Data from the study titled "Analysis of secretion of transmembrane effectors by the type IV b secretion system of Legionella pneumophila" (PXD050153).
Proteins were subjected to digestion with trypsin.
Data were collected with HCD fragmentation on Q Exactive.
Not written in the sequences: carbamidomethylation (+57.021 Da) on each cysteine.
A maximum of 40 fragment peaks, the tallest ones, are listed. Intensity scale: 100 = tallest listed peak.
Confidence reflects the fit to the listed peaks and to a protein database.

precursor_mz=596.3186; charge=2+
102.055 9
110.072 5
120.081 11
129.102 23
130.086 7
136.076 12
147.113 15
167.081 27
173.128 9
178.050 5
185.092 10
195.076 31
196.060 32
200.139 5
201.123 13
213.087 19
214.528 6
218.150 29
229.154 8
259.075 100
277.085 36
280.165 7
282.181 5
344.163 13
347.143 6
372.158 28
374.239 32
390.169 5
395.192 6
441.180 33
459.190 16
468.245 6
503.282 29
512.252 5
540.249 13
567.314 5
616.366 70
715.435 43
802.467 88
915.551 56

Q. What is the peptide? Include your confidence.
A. EM(ox)LSVLEGVAK
Conf.: 99%

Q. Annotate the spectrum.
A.
* 147.113 = y1
* 218.150 = y2
* 374.239 = y4
* 503.282 = y5
* 616.366 = y6
* 715.435 = y7
* 802.467 = y8
* 915.551 = y9
* 277.085 = b2
* 390.169 = b3
* 129.102 = y1-H2O
* 130.086 = y1-NH3
* 200.139 = y2-H2O
* 201.123 = y2-NH3
* 213.087 = b2-CH4SO
* 259.075 = b2-H2O
* 372.158 = b3-H2O
* 459.190 = b4-H2O
* 102.055 = a1